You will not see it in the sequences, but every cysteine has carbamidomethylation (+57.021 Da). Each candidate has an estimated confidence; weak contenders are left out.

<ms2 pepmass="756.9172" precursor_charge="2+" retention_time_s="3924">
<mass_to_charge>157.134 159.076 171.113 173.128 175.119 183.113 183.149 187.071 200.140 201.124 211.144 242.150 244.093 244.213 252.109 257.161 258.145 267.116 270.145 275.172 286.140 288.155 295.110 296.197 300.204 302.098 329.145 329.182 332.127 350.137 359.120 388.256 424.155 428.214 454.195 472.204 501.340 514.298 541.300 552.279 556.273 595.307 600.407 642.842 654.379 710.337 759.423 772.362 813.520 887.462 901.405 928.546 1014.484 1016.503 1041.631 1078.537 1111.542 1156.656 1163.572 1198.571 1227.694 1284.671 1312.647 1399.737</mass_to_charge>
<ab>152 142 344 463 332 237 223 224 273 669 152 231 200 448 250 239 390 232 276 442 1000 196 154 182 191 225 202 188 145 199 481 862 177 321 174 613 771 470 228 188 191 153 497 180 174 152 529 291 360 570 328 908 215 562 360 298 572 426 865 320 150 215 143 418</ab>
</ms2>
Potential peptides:
1) IGDADIDNVVILQK 99%
Calculated monoisotopic mass: 1511.8195 Da | Matched intensity: 43% | Backbone bonds with an ion: 11 of 13 | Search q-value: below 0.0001 | From protein: CCT-beta (EHI_103270, C4LVH2) | Organism: Entamoeba histolytica | Observed mass: 1511.820 Da | Residues the ladder does not order: N8-V9, Q13-K14
Fragment assignments: b2+ = 171.113, int(GDA) = 244.093, y2-H2O+ = 257.161, a3+ = 258.145, y2+ = 275.172, b3+ = 286.140, int(DAD) = 302.098, int(DNV) = 329.145, int(GDAD) = 359.120, y3+ = 388.256, int(DNVV) = 428.214, b5-H2O+ = 454.195, b5+ = 472.204, y4+ = 501.340, y5+ = 600.407, y7+ = 813.520, y8+ = 928.546, y9+ = 1041.631, y10+ = 1156.656, y11+ = 1227.694, y13+ = 1399.737
Another precursor seems to contribute: LSISPLEGYYQGGK (2+), giving b2+ = 201.124, y5+ = 552.279, y7+ = 772.362, y8+ = 901.405, y9+ = 1014.484, y10+ = 1111.542, y11+ = 1198.571

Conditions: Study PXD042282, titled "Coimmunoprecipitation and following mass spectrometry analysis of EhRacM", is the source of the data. Sample organism: Entamoeba histolytica HM-1:IMSS. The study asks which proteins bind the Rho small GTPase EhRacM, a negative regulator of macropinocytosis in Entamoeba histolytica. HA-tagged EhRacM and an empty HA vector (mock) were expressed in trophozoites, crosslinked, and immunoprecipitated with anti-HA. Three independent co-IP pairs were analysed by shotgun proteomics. Proteolysis: trypsin. Instrument of acquisition: Orbitrap Fusion Lumos.